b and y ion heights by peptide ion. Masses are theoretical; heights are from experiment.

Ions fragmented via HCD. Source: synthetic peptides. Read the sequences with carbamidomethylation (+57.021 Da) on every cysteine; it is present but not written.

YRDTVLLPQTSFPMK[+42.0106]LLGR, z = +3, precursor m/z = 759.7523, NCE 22
232.140	80	y2+
345.224	30	y3+
428.757	270	y7++
431.245	30	b7++
458.309	30	y4+
479.771	20	b8++
502.292	100	y8++
543.801	30	b9++
594.325	90	b10++
635.315	30	b5+
637.841	80	b11++
708.887	699	y12++
748.399	160	b6+
759.901	999	b13++
765.429	70	y13++
856.507	759	y7+
861.483	699	b7+
910.474	20	b15++
967.016	30	b16++
1003.576	160	y8+
1023.558	80	b17++
1086.594	60	b9+
1090.608	130	y9+
1191.655	100	y10+
1274.674	30	b11+
1416.767	60	y12+
1421.742	80	b12+

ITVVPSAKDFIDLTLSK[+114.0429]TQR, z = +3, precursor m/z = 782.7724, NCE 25
175.119	50	y1+
215.139	100	b2+
303.178	40	y2+
314.207	160	b3+
404.225	70	y3+
413.276	190	b4+
423.743	30	y6++
474.267	30	y7++
530.809	40	y8++
643.853	30	b12++
646.363	80	y4+
700.395	50	b13++
733.395	300	y5+
750.919	50	b14++
846.479	140	y6+
947.527	110	y7+
967.521	999	y16++
1017.055	120	y17++
1060.611	40	y8+
1066.589	130	y18++
1175.638	50	y9+
1286.699	30	b12+
1399.783	30	b13+

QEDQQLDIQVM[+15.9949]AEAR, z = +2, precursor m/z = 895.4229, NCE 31
175.119	90	y1+
246.156	290	y2+
258.108	170	b2+
373.135	290	b3+
375.199	110	y3+
446.236	210	y4+
501.194	230	b4+
593.271	380	y5+
629.253	140	b5+
692.340	420	y6+
742.337	40	b6+
820.398	769	y7+
831.394	80	y14++
857.364	100	b7+
933.482	430	y8+
970.448	70	b8+
1048.509	999	y9+
1161.593	699	y10+
1289.652	200	y11+
1417.710	40	y12+
1532.737	140	y13+

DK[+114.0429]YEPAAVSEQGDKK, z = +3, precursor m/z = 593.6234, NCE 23
147.113	20	y1+
275.208	90	y2+
288.161	10	y5++
358.172	170	b2+
374.169	20	b5++
396.198	40	y7++
409.688	20	b6++
445.206	40	b7++
445.733	60	y8++
447.256	20	y4+
481.251	40	y9++
494.740	30	b8++
521.235	60	b3+
538.256	20	b9++
565.296	280	y11++
629.817	150	y12++
650.278	70	b4+
704.357	40	y6+
711.349	999	y13++
752.831	30	b13++
791.389	150	y7+
818.368	50	b6+
889.405	100	b7+
961.495	30	y9+
988.473	40	b8+
1129.585	20	y11+

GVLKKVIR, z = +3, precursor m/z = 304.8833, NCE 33
157.097	80	b2+
175.119	340	y1+
288.203	220	y2+
322.234	160	y5++
378.776	50	y6++
387.271	410	y3+
515.366	999	y4+
643.461	220	y5+

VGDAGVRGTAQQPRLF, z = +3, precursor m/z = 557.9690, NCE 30
157.097	80	b2+
166.086	40	y1+
266.666	20	y4++
272.124	90	b3+
343.161	20	b4+
532.324	150	y4+
587.328	20	y10++
636.862	30	y11++
660.383	50	y5+
665.373	230	y12++
700.891	360	y13++
758.405	390	y14++
786.916	999	y15++
788.441	20	y6+
884.458	20	b10+
1012.517	20	b11+